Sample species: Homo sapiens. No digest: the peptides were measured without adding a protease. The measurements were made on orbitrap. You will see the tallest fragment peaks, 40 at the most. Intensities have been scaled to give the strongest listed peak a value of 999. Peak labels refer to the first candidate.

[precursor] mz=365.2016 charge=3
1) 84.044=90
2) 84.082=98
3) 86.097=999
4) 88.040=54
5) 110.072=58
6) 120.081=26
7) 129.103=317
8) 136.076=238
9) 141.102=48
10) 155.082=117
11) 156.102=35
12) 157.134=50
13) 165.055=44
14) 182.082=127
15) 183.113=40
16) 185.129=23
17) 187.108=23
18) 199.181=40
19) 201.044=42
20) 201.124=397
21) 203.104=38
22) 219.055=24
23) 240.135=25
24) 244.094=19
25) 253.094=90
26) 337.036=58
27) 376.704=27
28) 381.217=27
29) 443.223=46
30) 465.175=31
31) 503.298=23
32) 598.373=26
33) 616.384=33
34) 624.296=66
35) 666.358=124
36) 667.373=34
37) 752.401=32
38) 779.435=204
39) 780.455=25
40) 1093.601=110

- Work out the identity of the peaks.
  86.10,immonium L/I
201.12,a_2
136.08,immonium Y
182.08,y_1
1093.60,prec
84.08,immonium K-17
84.04,immonium Q-17
88.04,a_1
752.40,y_6
381.22,y_3
376.70,y_6^2
244.09,internal DQ

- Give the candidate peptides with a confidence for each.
  DIIKDQKAY
Certainty: 0.98

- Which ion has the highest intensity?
  Assignment for m/z 86.097: immonium L/I, i.e. the immonium ion of leucine or isoleucine.

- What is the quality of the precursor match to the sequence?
  The deviation from the calculated m/z of 365.2011 is +1.3 ppm.